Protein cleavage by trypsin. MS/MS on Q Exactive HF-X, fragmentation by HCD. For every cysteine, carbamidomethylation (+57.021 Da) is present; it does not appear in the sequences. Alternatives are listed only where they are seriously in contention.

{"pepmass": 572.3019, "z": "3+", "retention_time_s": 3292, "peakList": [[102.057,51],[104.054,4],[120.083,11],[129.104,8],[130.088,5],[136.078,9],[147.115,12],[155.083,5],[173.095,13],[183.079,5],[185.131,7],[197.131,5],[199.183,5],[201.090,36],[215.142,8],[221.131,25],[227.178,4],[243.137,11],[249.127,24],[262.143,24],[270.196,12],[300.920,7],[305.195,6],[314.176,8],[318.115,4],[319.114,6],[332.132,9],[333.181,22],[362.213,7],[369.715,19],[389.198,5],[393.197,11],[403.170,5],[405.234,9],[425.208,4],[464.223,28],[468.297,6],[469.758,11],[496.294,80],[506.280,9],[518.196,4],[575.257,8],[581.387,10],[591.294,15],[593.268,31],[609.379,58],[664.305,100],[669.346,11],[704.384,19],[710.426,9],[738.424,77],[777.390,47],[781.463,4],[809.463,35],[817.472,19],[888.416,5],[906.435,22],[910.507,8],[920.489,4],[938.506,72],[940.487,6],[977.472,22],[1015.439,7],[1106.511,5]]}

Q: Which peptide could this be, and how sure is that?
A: RIPEIEAEIAEMADK (99%)

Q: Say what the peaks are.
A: immonium E = 102.057 | immonium M = 104.054 | y1-H2O = 129.104 | y1-NH3 = 130.088 | y1 = 147.115 | internal-EA-CO = 173.095 | internal-EA-H2O = 183.079 | internal-IA = 185.131 | internal-EA = 201.090 | internal-EI-CO = 215.142 | internal-EI = 243.137 | y2 = 262.143 | b2 = 270.196 | b5++ = 305.195 | internal-IEA = 314.176 | internal-MAD = 318.115 | internal-AEM = 332.132 | y3 = 333.181 | b6++ = 369.715 | y7++ = 389.198 | internal-AEMA = 403.170 | b7++ = 405.234 | y4 = 464.223 | a4 = 468.297 | b8++ = 469.758 | b4 = 496.294 | y5-H2O = 575.257 | a5 = 581.387 | y5 = 593.268 | b5 = 609.379 | y6 = 664.305 | a6 = 710.426 | b6 = 738.424 | y7 = 777.390 | a7 = 781.463 | b7 = 809.463 | y8-H2O = 888.416 | y8 = 906.435 | a8 = 910.507 | b8-H2O = 920.489 | b8 = 938.506 | y9 = 977.472 | y10 = 1106.511

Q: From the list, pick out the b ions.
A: b2, b4, b5, b6, b7 and b8.

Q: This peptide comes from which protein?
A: Phosphate-specific transport system accessory protein PhoU (phoU, A0AAW9K502, Carnobacterium maltaromaticum), residues 112 to 126.

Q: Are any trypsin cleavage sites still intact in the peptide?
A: 1, located after R1.

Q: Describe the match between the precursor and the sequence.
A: The calculated m/z is 572.2942, so the error is +13.5 ppm.